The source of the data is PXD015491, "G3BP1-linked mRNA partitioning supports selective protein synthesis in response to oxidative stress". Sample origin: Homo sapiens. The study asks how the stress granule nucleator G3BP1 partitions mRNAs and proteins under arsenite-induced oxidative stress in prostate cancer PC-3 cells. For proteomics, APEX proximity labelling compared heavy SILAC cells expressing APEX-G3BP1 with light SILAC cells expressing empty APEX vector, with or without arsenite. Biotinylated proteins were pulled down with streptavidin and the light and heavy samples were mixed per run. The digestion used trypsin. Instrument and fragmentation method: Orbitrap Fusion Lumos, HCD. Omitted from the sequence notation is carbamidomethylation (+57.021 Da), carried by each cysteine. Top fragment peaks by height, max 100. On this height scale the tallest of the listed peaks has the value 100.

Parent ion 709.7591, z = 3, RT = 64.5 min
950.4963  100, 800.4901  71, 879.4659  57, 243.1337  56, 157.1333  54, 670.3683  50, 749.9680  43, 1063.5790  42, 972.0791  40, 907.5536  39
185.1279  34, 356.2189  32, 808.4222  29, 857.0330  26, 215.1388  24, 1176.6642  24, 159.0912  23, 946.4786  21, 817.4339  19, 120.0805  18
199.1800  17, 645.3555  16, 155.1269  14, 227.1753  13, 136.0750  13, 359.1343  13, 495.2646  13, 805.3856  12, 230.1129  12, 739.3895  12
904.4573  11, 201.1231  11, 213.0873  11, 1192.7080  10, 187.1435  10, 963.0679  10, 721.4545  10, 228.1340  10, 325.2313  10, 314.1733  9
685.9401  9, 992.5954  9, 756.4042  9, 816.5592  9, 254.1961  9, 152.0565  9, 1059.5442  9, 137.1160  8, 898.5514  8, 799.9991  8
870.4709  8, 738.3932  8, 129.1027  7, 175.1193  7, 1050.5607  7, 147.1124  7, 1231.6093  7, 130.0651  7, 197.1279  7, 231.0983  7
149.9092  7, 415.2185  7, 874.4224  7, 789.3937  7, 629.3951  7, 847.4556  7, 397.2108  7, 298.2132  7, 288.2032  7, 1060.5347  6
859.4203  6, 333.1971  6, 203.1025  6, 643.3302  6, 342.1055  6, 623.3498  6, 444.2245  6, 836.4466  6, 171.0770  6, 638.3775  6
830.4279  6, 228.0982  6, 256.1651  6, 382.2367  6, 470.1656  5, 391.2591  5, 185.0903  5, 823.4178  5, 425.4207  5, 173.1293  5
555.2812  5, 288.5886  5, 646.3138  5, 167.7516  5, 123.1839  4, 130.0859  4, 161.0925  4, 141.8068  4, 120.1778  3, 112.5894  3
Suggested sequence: ALETLTGALFQR(+10.01)PPLIAAVK(+8.01)
ID confidence: secure
PTMs: a heavy SILAC label on R12 and a heavy SILAC label on K20
Chemical formula: C86[13C]12H165N19[15N]6O26
Calculated mass: 2126.2582 Da
Precursor mass error: -1.3 ppm
Share of listed intensity explained: 34%
Cleavages seen: 12 of 19
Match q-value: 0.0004
Order taken from the database: A1-L2, F10-R12, P13-A17
Peak labels: [(155.13, "y1+"), (254.20, "y2+"), (325.23, "y3+"), (816.56, "y8+"), (629.40, "y11++"), (685.94, "y12++"), (721.45, "y13++"), (749.97, "y14++"), (800.49, "y15++"), (857.03, "y16++"), (907.55, "y17++"), (972.08, "y18++"), (185.13, "b2+"), (314.17, "b3+"), (415.22, "b4+"), (137.12, "y1-H2O+"), (898.55, "y17-H2O++"), (963.07, "y18-H2O++"), (397.21, "b4-H2O+"), (739.39, "b8-H2O+"), (157.13, "a2+"), (230.11, "TGA internal"), (256.17, "IAA internal"), (298.21, "LIA internal"), (120.08, "Imm-F")]